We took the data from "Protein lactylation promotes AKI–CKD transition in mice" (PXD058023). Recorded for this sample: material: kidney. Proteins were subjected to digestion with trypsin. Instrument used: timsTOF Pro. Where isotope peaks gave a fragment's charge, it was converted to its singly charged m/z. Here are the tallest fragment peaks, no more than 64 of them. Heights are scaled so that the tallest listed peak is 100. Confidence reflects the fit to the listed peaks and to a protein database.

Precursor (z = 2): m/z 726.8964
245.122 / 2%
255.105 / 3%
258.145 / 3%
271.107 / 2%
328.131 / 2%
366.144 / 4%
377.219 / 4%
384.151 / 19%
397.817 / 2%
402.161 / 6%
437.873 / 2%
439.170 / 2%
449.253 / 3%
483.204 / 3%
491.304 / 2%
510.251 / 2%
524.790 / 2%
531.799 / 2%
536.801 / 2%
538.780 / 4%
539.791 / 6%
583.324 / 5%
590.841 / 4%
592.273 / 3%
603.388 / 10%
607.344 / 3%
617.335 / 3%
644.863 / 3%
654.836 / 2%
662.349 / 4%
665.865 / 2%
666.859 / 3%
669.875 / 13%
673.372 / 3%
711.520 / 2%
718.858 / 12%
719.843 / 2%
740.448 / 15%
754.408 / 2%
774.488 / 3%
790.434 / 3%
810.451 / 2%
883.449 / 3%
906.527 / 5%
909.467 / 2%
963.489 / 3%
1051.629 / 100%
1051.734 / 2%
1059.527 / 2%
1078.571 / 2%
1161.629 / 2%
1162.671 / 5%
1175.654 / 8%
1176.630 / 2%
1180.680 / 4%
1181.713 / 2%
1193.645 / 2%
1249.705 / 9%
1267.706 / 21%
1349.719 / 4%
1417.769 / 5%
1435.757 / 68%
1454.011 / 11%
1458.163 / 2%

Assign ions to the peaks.
377.22 is y3 +VMK, 603.39 is y5 +LL, 740.45 is y6 +H, 1051.63 is y8 +PK[hydroxyisobutyryl], 1180.68 is y9 +E, 590.84 is y9++, 1267.71 is y10 +S, 669.88 is y11++ +A, 402.16 is b4, 963.49 is b8, 1162.67 is y9-H2O, 1249.71 is y10-H2O, 384.15 is b4-H2O, 245.12 is a3, 449.25 is int. PK[hydroxyisobutyryl]H, 774.49 is int. PK[hydroxyisobutyryl]HLLV

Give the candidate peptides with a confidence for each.
NASEPK[hydroxyisobutyryl]HLLVMK, 0.90

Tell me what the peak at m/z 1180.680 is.
The peak at m/z 1180.680 comes from y9, that is, the last 9 residues (EPKHLLVMK), charge 1+.